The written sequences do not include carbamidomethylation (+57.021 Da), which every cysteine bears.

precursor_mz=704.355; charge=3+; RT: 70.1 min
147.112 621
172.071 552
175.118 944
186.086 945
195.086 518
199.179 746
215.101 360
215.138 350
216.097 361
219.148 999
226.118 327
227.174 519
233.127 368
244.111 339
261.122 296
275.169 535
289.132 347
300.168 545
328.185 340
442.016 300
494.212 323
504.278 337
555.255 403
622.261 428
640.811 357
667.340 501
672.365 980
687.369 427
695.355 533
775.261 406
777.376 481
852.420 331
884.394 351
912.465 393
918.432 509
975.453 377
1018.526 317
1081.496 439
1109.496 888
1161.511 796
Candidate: LLETSTVSPETTNAYGNSVK [90%]
Formula: C90H147N23O35 | Intensity explained: 17% | Bonds covered: 6 of 19 | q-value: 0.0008 | Protein: Zinc finger CCCH-type containing 11A (zc3h11a, A0A671UBU3) | Location: 541-560 | Protein's organism: Sparus aurata | Precursor neutral mass: 2110.043 Da
Annotation:
199.18: a2
147.11: y1
227.17: b2
667.34: y6
640.81: y12++
504.28: y5
852.42: y8

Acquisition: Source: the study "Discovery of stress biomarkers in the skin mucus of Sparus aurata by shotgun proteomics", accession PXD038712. In terms of species, the sample is from Sparus aurata. The sample: material: skin mucus; treatment: repeated net-handling. The proteins underwent trypsin digestion. Instrument: Q Exactive.